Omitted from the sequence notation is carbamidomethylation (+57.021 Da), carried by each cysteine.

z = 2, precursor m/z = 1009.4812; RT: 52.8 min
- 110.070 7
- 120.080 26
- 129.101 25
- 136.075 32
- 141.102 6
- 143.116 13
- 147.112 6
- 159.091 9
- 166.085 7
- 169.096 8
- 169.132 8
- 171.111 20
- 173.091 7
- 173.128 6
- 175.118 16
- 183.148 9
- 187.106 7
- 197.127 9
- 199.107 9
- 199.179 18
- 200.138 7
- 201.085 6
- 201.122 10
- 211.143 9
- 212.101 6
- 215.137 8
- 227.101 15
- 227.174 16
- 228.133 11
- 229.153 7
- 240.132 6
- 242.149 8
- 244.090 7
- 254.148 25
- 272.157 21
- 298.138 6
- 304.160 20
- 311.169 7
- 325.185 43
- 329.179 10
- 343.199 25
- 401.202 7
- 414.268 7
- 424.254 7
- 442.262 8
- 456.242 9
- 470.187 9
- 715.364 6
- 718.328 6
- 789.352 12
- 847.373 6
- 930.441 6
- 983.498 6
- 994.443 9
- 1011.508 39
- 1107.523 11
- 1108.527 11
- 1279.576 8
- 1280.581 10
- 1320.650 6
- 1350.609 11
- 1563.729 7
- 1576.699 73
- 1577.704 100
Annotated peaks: 175.118 [y1] | 304.160 [y2] | 718.328 [y6] | 847.373 [y7] | 994.443 [y8] | 1107.523 [y9] | 1279.576 [y11] | 1350.609 [y12] | 1576.699 [y14] | 171.111 [b2] | 272.157 [b3] | 343.199 [b4] | 442.262 [b5] | 254.148 [b3-H2O] | 325.185 [b4-H2O] | 424.254 [b5-H2O] | 143.116 [a2] | 414.268 [a5] | 244.090 [internal-AGD] | 298.138 [internal-PEA] | 470.187 [internal-PEAGD] | 120.080 [imm. F] | 1108.527 [y9 iso1] | 1280.581 [y11 iso1] | 1577.704 [y14 iso1]
Top hit: GLTAVPEAGDLFEAVEDER - fairly high, 90%
Modified residues: none
Elemental formula: C87H136N22O33
Calculated mass: 2016.9640 Da
Matched intensity: 56%
Backbone bonds with an ion: 12 of 18
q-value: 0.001
Neutral mass: 2016.948 Da
Cleavage: one end was not made by the enzyme

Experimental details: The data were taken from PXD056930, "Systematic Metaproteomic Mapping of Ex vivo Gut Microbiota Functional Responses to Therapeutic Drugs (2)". Sample details: organism: human gut metagenome; material: feces (ex vivo cultured gut microbiota). Enzymatic digestion was performed using trypsin. Mass spectrometer Orbitrap Exploris 480, fragmentation HCD.